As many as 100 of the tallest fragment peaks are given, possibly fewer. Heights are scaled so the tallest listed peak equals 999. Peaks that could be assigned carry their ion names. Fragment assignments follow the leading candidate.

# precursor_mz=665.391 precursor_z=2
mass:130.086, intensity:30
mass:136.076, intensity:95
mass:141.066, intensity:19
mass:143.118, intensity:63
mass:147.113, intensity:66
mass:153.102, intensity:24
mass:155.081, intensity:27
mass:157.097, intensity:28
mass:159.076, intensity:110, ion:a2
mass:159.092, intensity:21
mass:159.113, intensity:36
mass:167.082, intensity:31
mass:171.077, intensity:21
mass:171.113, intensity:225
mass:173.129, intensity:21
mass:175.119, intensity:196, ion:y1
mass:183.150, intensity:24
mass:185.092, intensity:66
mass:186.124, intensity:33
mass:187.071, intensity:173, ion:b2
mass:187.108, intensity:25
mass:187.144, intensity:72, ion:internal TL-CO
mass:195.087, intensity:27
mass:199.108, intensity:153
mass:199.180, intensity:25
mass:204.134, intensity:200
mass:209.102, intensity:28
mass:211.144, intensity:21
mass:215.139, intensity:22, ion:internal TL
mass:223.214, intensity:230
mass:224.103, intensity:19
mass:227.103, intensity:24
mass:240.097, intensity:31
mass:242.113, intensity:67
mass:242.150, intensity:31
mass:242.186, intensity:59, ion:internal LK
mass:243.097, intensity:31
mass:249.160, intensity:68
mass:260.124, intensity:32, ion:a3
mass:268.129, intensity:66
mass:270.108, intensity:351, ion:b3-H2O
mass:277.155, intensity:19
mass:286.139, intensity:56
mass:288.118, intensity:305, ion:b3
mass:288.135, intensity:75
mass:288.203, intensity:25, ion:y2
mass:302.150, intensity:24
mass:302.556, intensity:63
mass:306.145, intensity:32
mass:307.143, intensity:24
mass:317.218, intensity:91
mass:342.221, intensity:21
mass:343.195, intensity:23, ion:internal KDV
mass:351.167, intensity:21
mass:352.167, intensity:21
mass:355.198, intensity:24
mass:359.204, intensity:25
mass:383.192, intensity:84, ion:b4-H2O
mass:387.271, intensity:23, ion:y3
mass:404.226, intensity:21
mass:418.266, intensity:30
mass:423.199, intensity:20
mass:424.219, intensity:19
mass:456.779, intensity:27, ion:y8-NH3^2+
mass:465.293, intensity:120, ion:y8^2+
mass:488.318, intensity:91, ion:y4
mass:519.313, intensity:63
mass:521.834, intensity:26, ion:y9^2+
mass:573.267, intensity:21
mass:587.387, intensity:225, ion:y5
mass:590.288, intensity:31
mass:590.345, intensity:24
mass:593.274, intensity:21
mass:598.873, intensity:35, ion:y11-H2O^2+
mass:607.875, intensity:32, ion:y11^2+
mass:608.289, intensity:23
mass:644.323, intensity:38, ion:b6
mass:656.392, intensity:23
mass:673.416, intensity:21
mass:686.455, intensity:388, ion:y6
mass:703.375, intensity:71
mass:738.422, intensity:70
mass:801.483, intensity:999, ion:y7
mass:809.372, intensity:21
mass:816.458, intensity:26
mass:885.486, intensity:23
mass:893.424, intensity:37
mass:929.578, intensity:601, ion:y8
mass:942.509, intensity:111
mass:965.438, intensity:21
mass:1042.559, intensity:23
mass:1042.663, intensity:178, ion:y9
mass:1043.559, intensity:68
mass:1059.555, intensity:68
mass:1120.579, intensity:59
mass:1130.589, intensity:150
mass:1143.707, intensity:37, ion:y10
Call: DATLKDVVTVIR
ID confidence: near certain, 99%
Modified residues: none
Chemical formula: C58H104N16O19
Theoretical neutral mass: 1328.7664 Da
Intensity explained: 55%
Bonds covered: 11 of 11
Observed mass: 1328.767 Da

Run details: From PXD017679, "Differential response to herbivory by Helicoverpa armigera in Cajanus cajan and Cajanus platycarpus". Sample: Cajanus cajan. The sample: material: leaf. Proteolysis was carried out with trypsin. Instrument of acquisition: Q Exactive HF.